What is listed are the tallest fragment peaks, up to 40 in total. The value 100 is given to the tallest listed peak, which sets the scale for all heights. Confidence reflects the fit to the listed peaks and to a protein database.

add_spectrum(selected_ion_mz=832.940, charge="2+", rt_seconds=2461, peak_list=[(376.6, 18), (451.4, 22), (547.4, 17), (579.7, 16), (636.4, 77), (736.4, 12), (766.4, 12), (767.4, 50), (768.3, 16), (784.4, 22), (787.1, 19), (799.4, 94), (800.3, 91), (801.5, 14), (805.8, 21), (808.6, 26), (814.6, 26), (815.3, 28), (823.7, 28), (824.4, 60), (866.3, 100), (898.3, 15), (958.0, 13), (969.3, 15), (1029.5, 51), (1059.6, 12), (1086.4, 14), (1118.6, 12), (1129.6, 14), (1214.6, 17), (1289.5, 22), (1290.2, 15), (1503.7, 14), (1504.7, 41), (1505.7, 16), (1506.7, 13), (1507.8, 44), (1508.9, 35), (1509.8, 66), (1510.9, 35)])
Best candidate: (+304.21)-AC(+57.02)C(+57.02)AVYGQK(+304.21)
Match confidence: very high
Molecular formula: C59[13C]14H119N15[15N]4O20S2 | Backbone bonds with an ion: 7 of 8 | Protein match: MMS19 nucleotide excision repair protein homolog (MMS19, Q96T76)
Labelled peaks: 451.4: y1, 579.7: y2, 636.4: y3, 767.4: b4, 768.3: b4 13C, 799.4: y4, 824.4: p-H2O^2, 866.3: b5, 1029.5: b6, 1086.4: b7, 1129.6: y7, 1214.6: b8, 1289.5: y8

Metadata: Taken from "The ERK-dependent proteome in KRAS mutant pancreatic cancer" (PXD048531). Sample species: Homo sapiens. For digestion, trypsin was used. Setup: Orbitrap Fusion Lumos, CID. MS2 resolution: low (0.5 m/z tolerance).